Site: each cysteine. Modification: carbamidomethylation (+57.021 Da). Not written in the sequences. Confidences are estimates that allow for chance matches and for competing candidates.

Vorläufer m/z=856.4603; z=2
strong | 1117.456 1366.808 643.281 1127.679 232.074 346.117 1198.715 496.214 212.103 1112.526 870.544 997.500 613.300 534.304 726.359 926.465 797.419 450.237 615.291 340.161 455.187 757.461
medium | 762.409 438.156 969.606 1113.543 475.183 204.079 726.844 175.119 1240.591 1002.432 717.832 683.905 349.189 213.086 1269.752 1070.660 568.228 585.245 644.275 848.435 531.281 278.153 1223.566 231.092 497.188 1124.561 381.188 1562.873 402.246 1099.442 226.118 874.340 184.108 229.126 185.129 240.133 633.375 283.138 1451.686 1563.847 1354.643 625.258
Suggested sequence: CANPAAGTVILLENLR
Estimated confidence: secure
Theoretical neutral mass: 1710.9087 Da
Share of listed intensity explained: 36%
Bond coverage: 12 of 15
Observed mass: 1710.906 Da
Order not fixed by the main ion series: C1-A2, N14-L15
Ions assigned: y1 +R = 175.119, y3 +NL = 402.246, y4 +E = 531.281, y6 +LL = 757.461, y7 +I = 870.544, y8 +V = 969.606, y9 +T = 1070.660, y10 +G = 1127.679, y11 +A = 1198.715, y12 +A = 1269.752, y13 +P = 1366.808, y13^2 = 683.905, b2 +CA = 232.074, b3 +N = 346.117, b6 +PAA = 585.245, b5-17 = 497.188, a2 = 204.079, internal PAA = 240.133, internal ANP = 283.138

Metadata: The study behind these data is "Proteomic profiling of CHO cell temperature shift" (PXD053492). The sample derives from Cricetulus griseus. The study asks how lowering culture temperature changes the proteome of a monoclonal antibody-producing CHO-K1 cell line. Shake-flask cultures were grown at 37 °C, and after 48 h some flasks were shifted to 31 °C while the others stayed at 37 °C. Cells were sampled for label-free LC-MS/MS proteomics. Conditions of this sample: strain: CHO-K1 (monoclonal antibody producing); material: cells; medium: SFM-II; treatment: temperature shift to 31 °C. Proteins were cut into peptides with trypsin. Acquisition details: instrument Orbitrap Eclipse, fragmentation HCD.